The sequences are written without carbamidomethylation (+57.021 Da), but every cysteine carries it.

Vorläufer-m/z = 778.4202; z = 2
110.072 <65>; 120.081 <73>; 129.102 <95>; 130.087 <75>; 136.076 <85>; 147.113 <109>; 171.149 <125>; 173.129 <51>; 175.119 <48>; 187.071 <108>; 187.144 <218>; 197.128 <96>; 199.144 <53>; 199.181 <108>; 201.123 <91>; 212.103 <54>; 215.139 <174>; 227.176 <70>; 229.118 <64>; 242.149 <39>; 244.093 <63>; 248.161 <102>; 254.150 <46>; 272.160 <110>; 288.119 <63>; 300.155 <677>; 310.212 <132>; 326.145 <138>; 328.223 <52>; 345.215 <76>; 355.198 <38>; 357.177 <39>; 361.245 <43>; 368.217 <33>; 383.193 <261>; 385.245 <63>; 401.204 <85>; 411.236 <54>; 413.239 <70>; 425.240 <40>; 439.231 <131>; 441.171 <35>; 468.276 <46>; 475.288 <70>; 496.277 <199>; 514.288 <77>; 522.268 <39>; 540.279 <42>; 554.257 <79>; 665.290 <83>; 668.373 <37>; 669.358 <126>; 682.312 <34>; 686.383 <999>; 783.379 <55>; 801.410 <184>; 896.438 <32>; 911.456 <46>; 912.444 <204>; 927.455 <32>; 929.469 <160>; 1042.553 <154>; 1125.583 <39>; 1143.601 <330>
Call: ADIITIQDPNNLTK
ID confidence: 99%
Mods: none | Share of listed intensity explained: 78% | Bonds covered: 11 of 13
Peak labels: y(1)-H2O+ 129.102, y(1)-NH3+ 130.087, y(1)+ 147.113, b(2)+ 187.071, IT-CO internal 187.144, IT-H2O internal 197.128, II-CO internal 199.181, DI-CO internal 201.123, PN internal 212.103, IT internal 215.139, II internal 227.176, DI internal 229.118, IQ internal 242.149, QD internal 244.093, y(2)+ 248.161, a(3)+ 272.160, b(3)+ 300.155, IIT-H2O internal 310.212, PNN internal 326.145, IIT internal 328.223, IQD internal 357.177, y(3)+ 361.245, a(4)+ 385.245, b(4)+ 413.239, PNNL internal 439.231, DPNN internal 441.171, y(4)+ 475.288, b(5)-H2O+ 496.277, b(5)+ 514.288, PNNLT internal 540.279, y(6)-H2O+ 668.373, y(6)-NH3+ 669.358, y(6)+ 686.383, y(7)+ 801.410, y(8)-H2O+ 911.456, y(8)-NH3+ 912.444, y(8)+ 929.469, y(9)+ 1042.553, y(10)-H2O+ 1125.583, y(10)+ 1143.601

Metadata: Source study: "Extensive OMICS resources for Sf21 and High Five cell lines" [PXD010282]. Organisms in this study: Spodoptera frugiperda and Trichoplusia ni. Sample conditions: strain: Sf21; material: cells; extract: tryptic peptides, high pH reversed-phase prefractionated; method: MaxQuant Andromeda peak list, HCD FTMS. Enzyme: trypsin. Processing: isotope clusters collapsed and converted to charge 1; other peaks left as measured.